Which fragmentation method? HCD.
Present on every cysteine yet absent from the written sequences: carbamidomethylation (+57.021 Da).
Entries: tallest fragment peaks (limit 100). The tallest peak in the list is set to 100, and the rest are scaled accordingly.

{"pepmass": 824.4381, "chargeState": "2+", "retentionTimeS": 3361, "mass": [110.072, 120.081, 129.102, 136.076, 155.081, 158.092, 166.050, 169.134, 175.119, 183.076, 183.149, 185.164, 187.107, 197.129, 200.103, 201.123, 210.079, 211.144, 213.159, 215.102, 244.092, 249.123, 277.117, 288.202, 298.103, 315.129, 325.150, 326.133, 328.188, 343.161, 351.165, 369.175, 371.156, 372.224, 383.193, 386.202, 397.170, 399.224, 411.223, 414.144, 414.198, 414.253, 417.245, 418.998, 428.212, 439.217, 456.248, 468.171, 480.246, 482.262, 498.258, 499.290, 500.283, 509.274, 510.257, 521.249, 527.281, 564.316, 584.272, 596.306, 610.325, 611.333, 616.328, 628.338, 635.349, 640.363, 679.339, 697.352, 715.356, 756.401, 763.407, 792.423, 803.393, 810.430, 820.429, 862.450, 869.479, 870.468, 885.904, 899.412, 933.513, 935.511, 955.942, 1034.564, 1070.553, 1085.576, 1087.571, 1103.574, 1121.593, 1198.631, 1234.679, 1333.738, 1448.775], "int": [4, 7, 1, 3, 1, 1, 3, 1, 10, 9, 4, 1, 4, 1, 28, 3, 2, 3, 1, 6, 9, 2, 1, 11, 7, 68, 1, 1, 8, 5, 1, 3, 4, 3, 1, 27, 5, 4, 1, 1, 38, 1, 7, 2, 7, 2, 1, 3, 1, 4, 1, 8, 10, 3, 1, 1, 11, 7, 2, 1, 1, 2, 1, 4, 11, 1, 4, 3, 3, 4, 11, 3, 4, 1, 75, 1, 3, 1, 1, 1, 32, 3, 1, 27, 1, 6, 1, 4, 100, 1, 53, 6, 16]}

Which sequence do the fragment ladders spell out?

The precursor appears at m/z 824.4381 with charge 2+; its neutral mass is 1646.862 Da.

y series from the C-terminal end, starting value H2O + H+ (19.018):
y1 175.119: +156.101 = R
y2 288.202: +113.083 = L/I
y3 417.245: +129.043 = E
y4 564.316: +147.071 = F
y5 635.349: +71.033 = A
y6 763.407: +128.058 = Q
y7 820.429: +57.022 = G
y8 933.513: +113.084 = L/I
y9 1034.564: +101.051 = T
y10 1121.593: +87.029 = S
y11 1234.679: +113.086 = L/I
y12 1333.738: +99.059 = V
y13 1448.775: +115.037 = D
The last y ion falls 199.09 short of MH+, which corresponds to maybe A + Q; order not shown

We read the b series from the N-terminus, starting from a proton (1.007):
b2 200.103: +199.096 = maybe A + Q; order not shown
b3 315.129: +115.026 = D
b4 414.198: +99.069 = V
b5 527.281: +113.083 = L/I
b7 715.356: +188.075 = maybe G + M, or S + T; order not shown

The steps fix (199.096 Da)DVLSTLGQAFELR, where a mass stands for residues that they leave open. Any L could be I.

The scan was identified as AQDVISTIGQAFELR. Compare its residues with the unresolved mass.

Gap 199.096 -> AQ (199.096)
Whole peptide: calculated 1646.863 Da, measured 1646.862.

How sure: 0.99
Peak annotations:
  120.081 imm(F)
  158.092 y1-NH3
  175.119 y1
  183.076 b2-NH3
  185.164 VI-CO internal
  187.107 DV-CO internal
  200.103 b2
  201.123 IS internal
  213.159 VI internal
  215.102 DV internal
  244.092 QD internal
  249.123 FE-CO internal
  277.117 FE internal
  288.202 y2
  298.103 b3-NH3
  315.129 b3
  328.188 DVI internal
  343.161 QDV internal
  386.202 a4
  397.170 b4-NH3
  414.198 b4
  417.245 y3
  499.290 a5
  509.274 b5-H2O
  510.257 b5-NH3
  527.281 b5
  564.316 y4
  596.306 b6-H2O
  635.349 y5
  697.352 b7-H2O
  715.356 b7
  763.407 y6
  810.430 b8-H2O
  820.429 y7
  933.513 y8
  1034.564 y9
  1103.574 y10-H2O
  1121.593 y10
  1234.679 y11
  1333.738 y12
  1448.775 y13